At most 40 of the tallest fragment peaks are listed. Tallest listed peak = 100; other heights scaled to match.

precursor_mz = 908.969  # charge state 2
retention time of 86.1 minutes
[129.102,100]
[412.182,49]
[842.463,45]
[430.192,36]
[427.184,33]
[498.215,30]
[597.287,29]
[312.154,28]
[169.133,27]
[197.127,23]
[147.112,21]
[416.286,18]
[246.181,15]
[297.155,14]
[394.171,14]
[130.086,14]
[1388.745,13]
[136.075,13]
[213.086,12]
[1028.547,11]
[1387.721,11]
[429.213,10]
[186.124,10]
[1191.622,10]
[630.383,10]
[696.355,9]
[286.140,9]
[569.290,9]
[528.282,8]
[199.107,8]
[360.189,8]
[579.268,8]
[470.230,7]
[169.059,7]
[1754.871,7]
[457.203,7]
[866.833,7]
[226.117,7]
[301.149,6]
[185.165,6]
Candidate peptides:
1) EGKDPVYSVPDVDAVVK, probability 0.99
Elemental formula: C81H129N19O28 | Theoretical neutral mass: 1815.9254 Da | Bond coverage: 7 of 16 | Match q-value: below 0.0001 | Protein's organism: Proteus mirabilis | Observed mass: 1815.923 Da
Annotation: y(1) = 147.112, y(2) = 246.181, y(4) = 416.286, y(6) = 630.383, y(8) = 842.463, y(11) = 1191.622, b(4) = 430.192, y(1)-H2O = 129.102, y(1)-NH3 = 130.086, b(2)-H2O = 169.059, b(3)-H2O = 297.155, b(4)-H2O = 412.182, int. VDA = 286.140, int. GKD = 301.149, int. DPV = 312.154, int. PVY = 360.189, int. PDVD = 427.184, int. PDVDA = 498.215, int. PDVDAV = 597.287, imm(Y) = 136.075

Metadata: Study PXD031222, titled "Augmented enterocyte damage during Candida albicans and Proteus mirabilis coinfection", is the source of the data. The study's record names Candida albicans and Proteus mirabilis HI4320. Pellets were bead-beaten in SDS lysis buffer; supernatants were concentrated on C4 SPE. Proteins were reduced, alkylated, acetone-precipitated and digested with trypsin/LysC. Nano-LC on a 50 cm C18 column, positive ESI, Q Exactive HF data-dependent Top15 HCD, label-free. Sample conditions: strain: HI4320; medium: KBM cell culture medium; treatment: none (unconditioned medium); time: 5 h. Digest: trypsin. The instrument in this experiment was Q Exactive HF.